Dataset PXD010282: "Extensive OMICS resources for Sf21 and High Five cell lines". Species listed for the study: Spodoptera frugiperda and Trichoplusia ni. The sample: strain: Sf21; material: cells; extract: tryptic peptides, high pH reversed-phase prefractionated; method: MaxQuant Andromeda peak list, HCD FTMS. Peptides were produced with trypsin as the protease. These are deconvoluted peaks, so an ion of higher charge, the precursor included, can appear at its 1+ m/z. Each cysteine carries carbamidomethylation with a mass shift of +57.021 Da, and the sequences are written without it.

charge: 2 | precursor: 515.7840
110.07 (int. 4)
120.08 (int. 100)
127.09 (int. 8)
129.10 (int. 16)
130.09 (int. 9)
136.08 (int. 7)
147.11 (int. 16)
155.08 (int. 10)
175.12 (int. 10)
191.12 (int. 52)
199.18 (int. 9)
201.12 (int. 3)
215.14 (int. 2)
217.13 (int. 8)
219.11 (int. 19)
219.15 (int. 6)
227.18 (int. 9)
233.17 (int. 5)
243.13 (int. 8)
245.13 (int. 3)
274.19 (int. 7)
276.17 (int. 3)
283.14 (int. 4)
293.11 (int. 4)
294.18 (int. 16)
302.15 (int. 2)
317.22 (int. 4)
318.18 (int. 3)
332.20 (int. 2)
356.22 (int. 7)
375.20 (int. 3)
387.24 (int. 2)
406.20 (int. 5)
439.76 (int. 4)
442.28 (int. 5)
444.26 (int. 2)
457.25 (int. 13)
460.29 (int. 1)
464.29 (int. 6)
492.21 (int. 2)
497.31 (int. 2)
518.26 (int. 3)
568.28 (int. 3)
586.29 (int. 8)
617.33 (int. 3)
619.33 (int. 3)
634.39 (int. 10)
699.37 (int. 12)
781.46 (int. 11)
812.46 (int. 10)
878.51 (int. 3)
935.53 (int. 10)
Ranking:
1. AFLLEYFK, 99%
PTMs: none | Calculated monoisotopic mass: 1029.5535 Da | Mass error: -0.1 ppm | Intensity explained: 70% | Bond coverage: 6 of 7 | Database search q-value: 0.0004 | Source protein: Leukotriene A-4 hydrolase isoform X1 (LOC118266432, A0A9R0EHW0) | Observed mass: 1029.553 Da | Order not shown by the fragments: A1-F2
Fragment matches: [(120.08, "immonium F"), (191.12, "a2+"), (219.11, "b2+"), (129.10, "y1-H2O+"), (294.18, "y2+"), (147.11, "y1+"), (457.25, "y3+"), (699.37, "y5+"), (812.46, "y6+"), (199.18, "int(LL-CO)"), (130.09, "y1-NH3+"), (227.18, "int(LL)"), (243.13, "int(LE)"), (586.29, "y4+"), (356.22, "int(LLE)"), (136.08, "immonium Y"), (406.20, "int(LEY)"), (293.11, "int(EY)"), (276.17, "y2-H2O+"), (568.28, "y4-H2O+"), (215.14, "int(LE-CO)"), (332.20, "b3+")]